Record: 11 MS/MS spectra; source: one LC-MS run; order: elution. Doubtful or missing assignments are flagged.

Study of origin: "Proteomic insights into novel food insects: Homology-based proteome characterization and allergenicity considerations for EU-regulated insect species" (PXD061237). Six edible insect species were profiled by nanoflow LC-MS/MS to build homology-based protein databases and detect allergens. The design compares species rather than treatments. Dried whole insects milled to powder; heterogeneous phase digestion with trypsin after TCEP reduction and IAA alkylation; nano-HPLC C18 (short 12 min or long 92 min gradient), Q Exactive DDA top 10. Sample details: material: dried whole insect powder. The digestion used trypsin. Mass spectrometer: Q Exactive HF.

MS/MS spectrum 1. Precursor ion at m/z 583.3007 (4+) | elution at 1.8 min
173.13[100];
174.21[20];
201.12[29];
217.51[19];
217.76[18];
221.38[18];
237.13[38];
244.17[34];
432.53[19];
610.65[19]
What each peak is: 173.13 [a(2)] | 201.12 [b(2)] | 244.17 [y(2)]
Possible identities: {"TVPEVNEAEDIEWTVSALTPK picked at isotope +2": "35%"}
Neutral mass: 2329.174 Da (M+2 peak)

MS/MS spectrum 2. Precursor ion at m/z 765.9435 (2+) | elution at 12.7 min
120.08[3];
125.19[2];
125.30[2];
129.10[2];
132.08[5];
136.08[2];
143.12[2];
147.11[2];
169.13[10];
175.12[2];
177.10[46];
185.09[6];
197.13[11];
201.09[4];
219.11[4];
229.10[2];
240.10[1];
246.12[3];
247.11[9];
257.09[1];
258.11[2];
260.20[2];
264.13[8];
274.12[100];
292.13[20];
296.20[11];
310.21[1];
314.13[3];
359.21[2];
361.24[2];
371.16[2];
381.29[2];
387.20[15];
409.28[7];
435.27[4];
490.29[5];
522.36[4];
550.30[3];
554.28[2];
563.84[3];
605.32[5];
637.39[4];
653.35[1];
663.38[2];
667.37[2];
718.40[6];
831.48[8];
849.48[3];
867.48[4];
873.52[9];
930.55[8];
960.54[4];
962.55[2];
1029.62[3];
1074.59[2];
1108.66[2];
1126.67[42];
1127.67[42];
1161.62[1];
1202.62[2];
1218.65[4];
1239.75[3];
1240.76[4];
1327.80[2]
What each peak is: 120.08 [imm F] | 129.10 [y(1)-18] | 147.11 [y(1)] | 169.13 [internal PV-28] | 177.10 [a(1)] | 197.13 [internal PV] | 260.20 [y(2)] | 264.13 [a(2)] | 274.12 [b(2)-18] | 292.13 [b(2)] | 296.20 [internal PVV] | 310.21 [internal IPV] | 361.24 [y(3)] | 387.20 [b(3)-18] | 409.28 [internal IPVV] | 490.29 [y(4)] | 522.36 [internal PVVLL] | 563.84 [y(10)^2+] | 605.32 [y(5)] | 637.39 [internal PVVLLD] | 718.40 [y(6)] | 831.48 [y(7)] | 930.55 [y(8)] | 1029.62 [y(9)] | 1108.66 [y(10)-18] | 1126.67 [y(10)] | 1127.67 [y(10) iso1] | 1239.75 [y(11)] | 1240.76 [y(11) iso1]
Possible identities: {"[+57.0215]-FSIPVVLLDETLK": "70%"}
Neutral mass: 1529.872 Da

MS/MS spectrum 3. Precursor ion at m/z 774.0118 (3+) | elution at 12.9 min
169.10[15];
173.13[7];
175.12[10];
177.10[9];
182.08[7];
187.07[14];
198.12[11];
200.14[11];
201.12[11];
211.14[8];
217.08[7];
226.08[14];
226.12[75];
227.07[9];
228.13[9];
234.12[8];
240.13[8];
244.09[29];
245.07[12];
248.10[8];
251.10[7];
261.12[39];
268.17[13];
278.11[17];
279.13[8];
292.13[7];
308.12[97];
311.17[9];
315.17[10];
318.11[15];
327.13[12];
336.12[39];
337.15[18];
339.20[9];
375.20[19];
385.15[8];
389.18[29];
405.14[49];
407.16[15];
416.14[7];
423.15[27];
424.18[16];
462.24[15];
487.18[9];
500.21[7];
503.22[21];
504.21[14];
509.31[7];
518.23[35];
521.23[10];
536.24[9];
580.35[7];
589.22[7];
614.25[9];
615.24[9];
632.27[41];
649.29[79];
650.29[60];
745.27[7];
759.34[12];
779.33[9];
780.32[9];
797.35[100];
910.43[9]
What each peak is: 173.13 [internal SI-28] | 187.07 [internal AD] | 198.12 [internal QP-28] | 200.14 [internal IN-28] | 201.12 [internal SI] | 217.08 [internal DE-28] | 226.12 [internal QP] | 227.07 [internal DE-18] | 228.13 [internal IN] | 244.09 [y(2)-17] | 245.07 [internal DE] | 251.10 [internal YS] | 261.12 [y(2)] | 278.11 [internal YN] | 292.13 [internal QY] | 308.12 [a(2)] | 315.17 [internal SIN] | 318.11 [b(2)-18] | 336.12 [b(2)] | 375.20 [internal INF] | 389.18 [internal PQY] | 405.14 [b(3)-18] | 407.16 [y(3)-17] | 423.15 [b(3)] | 424.18 [y(3)] | 462.24 [internal SINF] | 503.22 [internal PQYN] | 518.23 [b(4)-18] | 536.24 [b(4)] | 632.27 [b(5)-18] | 649.29 [y(5)] | 779.33 [b(6)-18] | 780.32 [b(6)-17] | 797.35 [b(6)] | 910.43 [b(7)]
Possible identities: {"[+57.0215]-DYSINFIADENGFQPQYNQ": "75%"}
Neutral mass: 2319.014 Da

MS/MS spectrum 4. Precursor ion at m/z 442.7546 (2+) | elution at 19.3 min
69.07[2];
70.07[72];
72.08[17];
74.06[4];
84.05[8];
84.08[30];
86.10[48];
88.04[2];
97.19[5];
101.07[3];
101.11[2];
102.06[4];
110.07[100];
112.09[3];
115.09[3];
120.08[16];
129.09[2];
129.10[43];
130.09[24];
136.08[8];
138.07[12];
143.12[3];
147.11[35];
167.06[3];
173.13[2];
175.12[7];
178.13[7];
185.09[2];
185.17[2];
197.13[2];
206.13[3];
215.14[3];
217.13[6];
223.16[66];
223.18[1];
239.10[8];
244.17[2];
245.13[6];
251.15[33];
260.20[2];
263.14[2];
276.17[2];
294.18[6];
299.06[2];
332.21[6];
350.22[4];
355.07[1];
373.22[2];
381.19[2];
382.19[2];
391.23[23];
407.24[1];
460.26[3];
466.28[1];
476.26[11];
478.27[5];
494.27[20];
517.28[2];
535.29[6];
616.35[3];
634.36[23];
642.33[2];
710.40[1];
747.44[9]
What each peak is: 70.07 [imm P] | 72.08 [imm V] | 84.08 [imm K-17] | 86.10 [imm L/I] | 101.11 [imm K] | 110.07 [imm H] | 120.08 [imm F] | 129.10 [y(1)-18] | 130.09 [y(1)-17] | 147.11 [y(1)] | 185.09 [internal SP] | 217.13 [internal PF-28] | 223.16 [a(2)] | 245.13 [internal PF] | 251.15 [b(2)] | 276.17 [y(2)-18] | 294.18 [y(2)] | 332.21 [b(3)-18] | 350.22 [b(3)] | 373.22 [y(3)-18] | 391.23 [y(3)] | 407.24 [b(4)] | 460.26 [y(4)-18] | 466.28 [a(5)] | 476.26 [b(5)-18] | 478.27 [y(4)] | 494.27 [b(5)] | 517.28 [y(5)-18] | 535.29 [y(5)] | 616.35 [y(6)-18] | 634.36 [y(6)] | 747.44 [y(7)]
Possible identities: {"HIVGSPFK": "99%"}
Formula: C42H65N11O10 | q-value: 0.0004 | Neutral mass: 883.495 Da | Cleavage: one end was not made by the enzyme

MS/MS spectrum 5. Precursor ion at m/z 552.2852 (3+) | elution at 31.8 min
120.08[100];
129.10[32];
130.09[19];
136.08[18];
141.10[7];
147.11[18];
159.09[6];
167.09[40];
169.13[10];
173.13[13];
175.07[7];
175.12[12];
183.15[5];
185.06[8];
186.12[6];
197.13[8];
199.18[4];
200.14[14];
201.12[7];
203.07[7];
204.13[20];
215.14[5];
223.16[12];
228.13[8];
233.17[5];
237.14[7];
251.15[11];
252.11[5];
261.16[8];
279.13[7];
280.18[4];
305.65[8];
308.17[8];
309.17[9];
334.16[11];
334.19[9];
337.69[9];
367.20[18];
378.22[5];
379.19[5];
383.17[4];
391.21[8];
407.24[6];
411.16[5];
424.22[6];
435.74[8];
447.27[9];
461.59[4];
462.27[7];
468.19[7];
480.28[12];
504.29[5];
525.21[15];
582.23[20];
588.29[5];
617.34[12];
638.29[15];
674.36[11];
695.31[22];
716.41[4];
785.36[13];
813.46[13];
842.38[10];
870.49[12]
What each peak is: 120.08 [imm F] | 129.10 [y(1)-18] | 130.09 [y(1)-17] | 136.08 [imm Y] | 147.11 [y(1)] | 169.13 [internal PV-28] | 175.07 [a(2)] | 185.06 [b(2)-18] | 186.12 [y(2)-18] | 197.13 [internal PV] | 200.14 [internal NL-28] | 203.07 [b(2)] | 204.13 [y(2)] | 223.16 [internal HI-28] | 228.13 [internal NL] | 237.14 [internal VH] | 251.15 [internal HI] | 309.17 [y(5)^2+] | 334.19 [internal PVH] | 367.20 [y(3)] | 407.24 [y(7)^2+] | 447.27 [internal PVHI] | 468.19 [b(4)] | 480.28 [y(4)] | 582.23 [b(5)] | 588.29 [b(10)^2+] | 617.34 [y(5)] | 695.31 [b(6)] | 716.41 [y(6)] | 813.46 [y(7)] | 842.38 [b(7)]
Possible identities: {"DSAH[+57.0215]NLFPVHIYGK": "65%"}
Neutral mass: 1653.834 Da

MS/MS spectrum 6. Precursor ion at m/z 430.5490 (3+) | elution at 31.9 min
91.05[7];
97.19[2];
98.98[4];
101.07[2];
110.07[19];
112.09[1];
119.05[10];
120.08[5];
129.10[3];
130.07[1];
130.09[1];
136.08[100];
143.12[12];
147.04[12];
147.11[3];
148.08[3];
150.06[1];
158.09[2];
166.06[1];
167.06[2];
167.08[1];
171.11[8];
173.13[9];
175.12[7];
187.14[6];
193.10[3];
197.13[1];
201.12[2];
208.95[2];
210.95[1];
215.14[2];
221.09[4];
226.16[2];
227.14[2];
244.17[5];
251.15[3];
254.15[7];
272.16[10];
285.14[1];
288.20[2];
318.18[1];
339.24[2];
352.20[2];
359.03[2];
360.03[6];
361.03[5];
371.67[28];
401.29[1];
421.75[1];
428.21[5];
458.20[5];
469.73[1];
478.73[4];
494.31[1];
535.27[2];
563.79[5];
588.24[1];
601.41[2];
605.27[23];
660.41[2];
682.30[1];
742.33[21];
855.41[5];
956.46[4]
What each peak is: 110.07 [imm H] | 112.09 [imm R-17] | 120.08 [imm F] | 136.08 [imm Y] | 143.12 [internal GL-28] | 158.09 [y(1)-17] | 171.11 [internal GL] | 175.12 [y(1)] | 187.14 [internal LT-28] | 193.10 [a(2)] | 197.13 [internal LT-18] | 215.14 [internal LT] | 221.09 [b(2)] | 251.15 [internal LH] | 254.15 [internal GLT-18] | 272.16 [internal GLT] | 285.14 [internal HF] | 352.20 [internal TLH] | 371.67 [y(6)^2+] | 428.21 [y(7)^2+] | 458.20 [y(4)] | 469.73 [y(8)-18^2+] | 478.73 [y(8)^2+] | 535.27 [y(9)^2+] | 563.79 [y(10)^2+] | 588.24 [y(5)-17] | 605.27 [y(5)] | 742.33 [y(6)] | 855.41 [y(7)] | 956.46 [y(8)]
Possible identities: {"YGLTLHFD[-18.0106]GER": "70%", "YGLTLHFDGE[-18.0106]R": "20%"}
The site of the modification is ambiguous.
Neutral mass: 1288.625 Da

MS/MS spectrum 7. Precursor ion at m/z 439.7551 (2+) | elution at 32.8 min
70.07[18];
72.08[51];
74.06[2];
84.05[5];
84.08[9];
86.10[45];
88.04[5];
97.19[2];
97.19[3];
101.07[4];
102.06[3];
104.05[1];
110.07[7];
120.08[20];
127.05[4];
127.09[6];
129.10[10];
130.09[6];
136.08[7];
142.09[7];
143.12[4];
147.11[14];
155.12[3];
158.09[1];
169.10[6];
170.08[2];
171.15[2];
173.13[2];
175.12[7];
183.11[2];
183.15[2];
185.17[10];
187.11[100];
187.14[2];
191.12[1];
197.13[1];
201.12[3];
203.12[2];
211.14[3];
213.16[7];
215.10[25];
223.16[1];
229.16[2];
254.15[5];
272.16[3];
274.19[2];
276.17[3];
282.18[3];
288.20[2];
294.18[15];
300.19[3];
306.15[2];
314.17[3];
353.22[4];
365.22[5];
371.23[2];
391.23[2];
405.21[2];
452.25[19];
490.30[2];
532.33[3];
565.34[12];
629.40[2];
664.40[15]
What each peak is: 72.08 [imm V] | 84.08 [imm K-17] | 86.10 [imm L/I] | 88.04 [a(1)] | 120.08 [imm F] | 129.10 [y(1)-18] | 130.09 [y(1)-17] | 147.11 [y(1)] | 173.13 [internal IS-28] | 183.11 [internal IS-18] | 185.17 [internal VI-28] | 187.11 [a(2)] | 201.12 [internal IS] | 213.16 [internal VI] | 215.10 [b(2)] | 254.15 [internal ISA-18] | 272.16 [internal ISA] | 276.17 [y(2)-18] | 282.18 [internal VIS-18] | 294.18 [y(2)] | 300.19 [internal VIS] | 306.15 [internal SAF] | 314.17 [b(3)] | 365.22 [y(3)] | 371.23 [internal VISA] | 452.25 [y(4)] | 565.34 [y(5)] | 664.40 [y(6)]
Possible identities: {"DVVISAFK": "99%"}
Formula: C41H67N9O12 | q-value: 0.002 | Neutral mass: 877.496 Da | Cleavage: one end was not made by the enzyme

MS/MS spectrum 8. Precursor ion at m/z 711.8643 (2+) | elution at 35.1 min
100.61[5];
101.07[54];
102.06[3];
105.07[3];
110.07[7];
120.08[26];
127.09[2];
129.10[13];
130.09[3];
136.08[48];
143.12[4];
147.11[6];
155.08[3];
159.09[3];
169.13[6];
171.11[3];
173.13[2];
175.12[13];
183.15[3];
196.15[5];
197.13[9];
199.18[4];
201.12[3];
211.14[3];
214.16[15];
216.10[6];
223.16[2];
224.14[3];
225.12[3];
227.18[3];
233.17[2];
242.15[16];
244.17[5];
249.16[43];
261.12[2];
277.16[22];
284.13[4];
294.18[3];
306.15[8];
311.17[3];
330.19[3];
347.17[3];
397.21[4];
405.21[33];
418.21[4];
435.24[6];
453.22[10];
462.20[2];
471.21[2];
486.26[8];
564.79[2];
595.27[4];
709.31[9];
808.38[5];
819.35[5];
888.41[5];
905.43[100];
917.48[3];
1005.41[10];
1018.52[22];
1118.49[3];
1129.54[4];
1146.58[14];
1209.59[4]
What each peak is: 101.07 [imm Q] | 136.08 [imm Y] | 169.13 [internal PV-28] | 175.12 [y(1)] | 183.15 [internal LP-28] | 197.13 [internal PV] | 211.14 [internal LP] | 214.16 [internal LQ-28] | 242.15 [internal LQ] | 249.16 [a(2)] | 261.12 [internal PY] | 277.16 [b(2)] | 311.17 [internal PVN] | 405.21 [b(3)] | 418.21 [y(3)-17] | 435.24 [y(3)] | 453.22 [y(7)^2+] | 471.21 [internal PVNC[+57.0215]] | 595.27 [y(4)] | 709.31 [y(5)] | 808.38 [y(6)] | 888.41 [y(7)-17] | 905.43 [y(7)] | 1018.52 [y(8)] | 1129.54 [y(9)-17] | 1146.58 [y(9)]
Possible identities: {"YLQLPVNC[+57.0215]PYR": "98%"}
Formula: C65H99N17O17S | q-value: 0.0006 | Neutral mass: 1421.714 Da | Cleavage: one end was not made by the enzyme

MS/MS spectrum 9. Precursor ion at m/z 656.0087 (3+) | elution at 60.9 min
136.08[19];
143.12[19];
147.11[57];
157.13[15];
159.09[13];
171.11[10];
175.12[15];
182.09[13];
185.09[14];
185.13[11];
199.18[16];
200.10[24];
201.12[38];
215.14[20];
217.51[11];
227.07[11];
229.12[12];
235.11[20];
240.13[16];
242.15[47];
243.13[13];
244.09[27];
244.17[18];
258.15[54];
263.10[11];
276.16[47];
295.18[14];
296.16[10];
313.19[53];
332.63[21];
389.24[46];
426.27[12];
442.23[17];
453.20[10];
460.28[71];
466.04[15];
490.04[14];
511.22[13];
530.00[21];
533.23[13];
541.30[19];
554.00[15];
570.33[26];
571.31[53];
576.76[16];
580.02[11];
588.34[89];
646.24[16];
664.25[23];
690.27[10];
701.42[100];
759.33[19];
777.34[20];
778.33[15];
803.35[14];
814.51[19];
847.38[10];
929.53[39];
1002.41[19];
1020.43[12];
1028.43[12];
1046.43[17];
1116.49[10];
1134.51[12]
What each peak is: 147.11 [y(1)] | 157.13 [internal AI-28] | 185.13 [internal AI] | 200.10 [internal QA] | 201.12 [internal DL-28] | 215.14 [internal TL] | 229.12 [internal DL] | 242.15 [internal IQ] | 243.13 [internal EI] | 244.09 [internal QD] | 258.15 [y(2)-18] | 276.16 [y(2)] | 313.19 [internal LQA] | 389.24 [y(3)] | 426.27 [internal LLQA] | 442.23 [internal QAIE] | 460.28 [y(4)] | 570.33 [y(5)-18] | 571.31 [y(5)-17] | 588.34 [y(5)] | 701.42 [y(6)] | 814.51 [y(7)] | 929.53 [y(8)]
Possible identities: {"ETTLTPEIQDLLQAIEK and an aluminium ion in place of three protons (+23.958 Da), position not fixed by the fragments": "90%"}
Neutral mass: 1965.004 Da

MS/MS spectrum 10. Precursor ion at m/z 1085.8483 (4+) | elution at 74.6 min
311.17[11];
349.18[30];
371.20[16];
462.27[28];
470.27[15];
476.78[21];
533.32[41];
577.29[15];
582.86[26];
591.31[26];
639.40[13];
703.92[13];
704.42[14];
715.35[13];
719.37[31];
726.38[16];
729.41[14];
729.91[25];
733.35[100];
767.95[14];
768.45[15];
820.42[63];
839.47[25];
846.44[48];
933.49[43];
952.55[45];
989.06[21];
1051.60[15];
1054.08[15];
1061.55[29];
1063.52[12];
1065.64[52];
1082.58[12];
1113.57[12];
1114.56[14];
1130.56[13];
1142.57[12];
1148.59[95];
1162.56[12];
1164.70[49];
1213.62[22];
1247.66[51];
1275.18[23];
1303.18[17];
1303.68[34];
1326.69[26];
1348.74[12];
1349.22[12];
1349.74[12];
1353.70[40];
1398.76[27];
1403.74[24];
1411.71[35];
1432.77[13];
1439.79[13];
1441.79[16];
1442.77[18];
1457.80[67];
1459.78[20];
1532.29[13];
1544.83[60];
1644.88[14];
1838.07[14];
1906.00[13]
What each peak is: 349.18 [y(3)] | 371.20 [internal LEQ] | 462.27 [y(4)] | 470.27 [internal VLEQ] | 476.78 [b(9)^2+] | 533.32 [b(10)^2+] | 582.86 [b(11)^2+] | 591.31 [y(5)] | 639.40 [b(12)^2+] | 703.92 [b(13)^2+] | 704.42 [b(13)^2+ iso1] | 719.37 [y(6)] | 726.38 [b(7)] | 729.41 [y(13)^2+] | 729.91 [y(13)^2+ iso1] | 767.95 [b(14)^2+] | 768.45 [b(14)^2+ iso1] | 820.42 [y(7)] | 839.47 [b(8)] | 933.49 [y(8)] | 952.55 [b(9)] | 989.06 [b(19)^2+] | 1061.55 [y(9)] | 1065.64 [b(10)] | 1148.59 [y(10)] | 1164.70 [b(11)] | 1247.66 [y(11)] | 1275.18 [b(24)^2+] | 1303.18 [y(24)^2+] | 1303.68 [y(24)^2+ iso1] | 1348.74 [b(25)^2+] | 1353.70 [y(25)^2+] | 1432.77 [b(27)-18^2+] | 1439.79 [y(13)-18] | 1441.79 [b(27)^2+] | 1457.80 [y(13)] | 1544.83 [y(14)] | 1906.00 [y(17)]
Possible identities: {"VPQKSADILIVLEQVTGNAETVKDFVSPIVSQLTQELSSR picked at isotope +1": "65%", "VPQKSADILIVLEQVTGN[+0.9840]AETVKDFVSPIVSQLTQELSSR": "20%"}
The extra dalton could be deamidation or an isotope peak.
Neutral mass: 4339.364 Da (M+1 peak)

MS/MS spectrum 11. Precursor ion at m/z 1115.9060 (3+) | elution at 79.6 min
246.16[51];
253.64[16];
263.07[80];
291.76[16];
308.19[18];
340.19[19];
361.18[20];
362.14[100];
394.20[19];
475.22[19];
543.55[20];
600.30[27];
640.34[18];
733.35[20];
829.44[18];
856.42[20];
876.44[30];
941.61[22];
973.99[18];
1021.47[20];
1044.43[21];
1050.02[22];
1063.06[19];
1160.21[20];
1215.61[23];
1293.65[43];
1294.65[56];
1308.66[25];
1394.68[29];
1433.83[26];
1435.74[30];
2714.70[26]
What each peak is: 246.16 [y(2)] | 263.07 [b(2)] | 340.19 [internal PEL] | 361.18 [y(3)] | 362.14 [b(3)] | 475.22 [b(4)] | 600.30 [internal PPLYE] | 1293.65 [y(11)] | 1294.65 [y(11) iso1]
Possible identities: {"DM[+15.9949]VLPPLYEIYPELFITSDVIQQVYDAR picked at isotope +2": "90%"}
Formula: C155H235N33O47S | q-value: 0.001 | Neutral mass: 3344.696 Da (M+2 peak)